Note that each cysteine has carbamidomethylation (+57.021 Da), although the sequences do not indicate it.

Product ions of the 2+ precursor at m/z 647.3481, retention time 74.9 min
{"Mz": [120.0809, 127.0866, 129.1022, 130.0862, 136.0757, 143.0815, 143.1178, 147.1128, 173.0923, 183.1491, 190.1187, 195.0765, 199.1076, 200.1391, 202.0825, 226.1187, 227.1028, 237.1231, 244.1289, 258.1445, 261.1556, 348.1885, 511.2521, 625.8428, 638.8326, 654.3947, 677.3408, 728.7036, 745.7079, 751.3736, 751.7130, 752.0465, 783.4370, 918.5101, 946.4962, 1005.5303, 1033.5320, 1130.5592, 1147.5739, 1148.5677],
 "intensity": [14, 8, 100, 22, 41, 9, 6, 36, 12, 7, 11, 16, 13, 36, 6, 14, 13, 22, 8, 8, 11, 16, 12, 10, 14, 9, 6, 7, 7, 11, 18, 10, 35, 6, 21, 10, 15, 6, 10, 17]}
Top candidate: [+43.0058]-VLREIEYSNK
Match confidence: 0.75
Precursor neutral mass: 1292.682 Da
Fragment annotation: y1-H2O = 129.1022, y1-NH3 = 130.0862, immonium Y = 136.0757, b1 = 143.0815, y1 = 147.1128, int SN = 202.0825, y2-NH3 = 244.1289, y2 = 261.1556, y3 = 348.1885, y4 = 511.2521, parent-NH3++ = 638.8326, b5 = 654.3947, b6 = 783.4370, a7 = 918.5101, b7 = 946.4962, a8 = 1005.5303, b8 = 1033.5320, b9 = 1147.5739

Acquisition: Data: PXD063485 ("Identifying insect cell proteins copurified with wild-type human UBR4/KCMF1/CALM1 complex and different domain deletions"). The biological material was derived from Trichoplusia ni. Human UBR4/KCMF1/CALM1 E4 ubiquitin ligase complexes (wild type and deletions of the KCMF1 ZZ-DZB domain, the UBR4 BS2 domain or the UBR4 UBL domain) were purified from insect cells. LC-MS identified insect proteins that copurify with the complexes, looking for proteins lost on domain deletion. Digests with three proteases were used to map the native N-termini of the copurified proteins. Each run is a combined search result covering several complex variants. Recorded for this sample: strain: High Five cells; material: purified recombinant human UBR4/KCMF1/CALM1 complex with copurified insect proteins; extract: HisTrap affinity and size-exclusion purification. The digestion used trypsin. For these measurements the instrument was Orbitrap Exploris 480 and fragmentation was done by HCD.